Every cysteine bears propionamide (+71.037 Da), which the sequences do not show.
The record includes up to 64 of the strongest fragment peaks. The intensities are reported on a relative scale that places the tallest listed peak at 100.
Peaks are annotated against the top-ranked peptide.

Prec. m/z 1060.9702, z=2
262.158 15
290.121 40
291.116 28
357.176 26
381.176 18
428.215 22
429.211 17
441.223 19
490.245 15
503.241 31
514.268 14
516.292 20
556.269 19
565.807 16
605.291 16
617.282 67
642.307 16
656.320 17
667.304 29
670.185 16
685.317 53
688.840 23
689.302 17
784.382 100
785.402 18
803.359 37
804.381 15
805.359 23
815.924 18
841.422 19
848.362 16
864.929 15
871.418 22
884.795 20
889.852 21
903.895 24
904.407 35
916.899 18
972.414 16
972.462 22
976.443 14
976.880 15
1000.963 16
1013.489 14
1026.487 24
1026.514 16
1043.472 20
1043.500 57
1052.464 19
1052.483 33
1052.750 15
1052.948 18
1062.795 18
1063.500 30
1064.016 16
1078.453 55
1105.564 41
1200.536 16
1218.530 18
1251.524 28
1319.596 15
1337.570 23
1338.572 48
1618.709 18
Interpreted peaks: 290.121 -> y2 | 357.176 -> internal-VQE | 428.215 -> b5 | 503.241 -> y4 | 556.269 -> b6 | 617.282 -> y5 | 667.304 -> b7-H2O | 685.317 -> b7 | 784.382 -> b8 | 803.359 -> y6 | 871.418 -> b9 | 904.407 -> y7 | 916.899 -> y16-NH3 2+ | 972.462 -> b10 | 1043.500 -> b11 | 1052.464 -> parent-NH3 2+ | 1078.453 -> y8 | 1337.570 -> y11 | 1618.709 -> b15
Matches: {"AAEGVQEVSTACTWNGRPC": "99%"}
Monoisotopic mass: 2119.9415 Da
Precursor error: -7.4 ppm
Neutral mass: 2119.926 Da
Peptide ends: one end was not made by the enzyme

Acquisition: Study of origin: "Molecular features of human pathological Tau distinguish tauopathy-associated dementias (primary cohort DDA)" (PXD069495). The sample was prepared from Homo sapiens. The sample: material: cerebral cortex; clinical group: chronic traumatic encephalopathy; extract: sarkosyl-insoluble fraction. The protein sample was treated with trypsin for digestion. MS instrument: timsTOF Pro.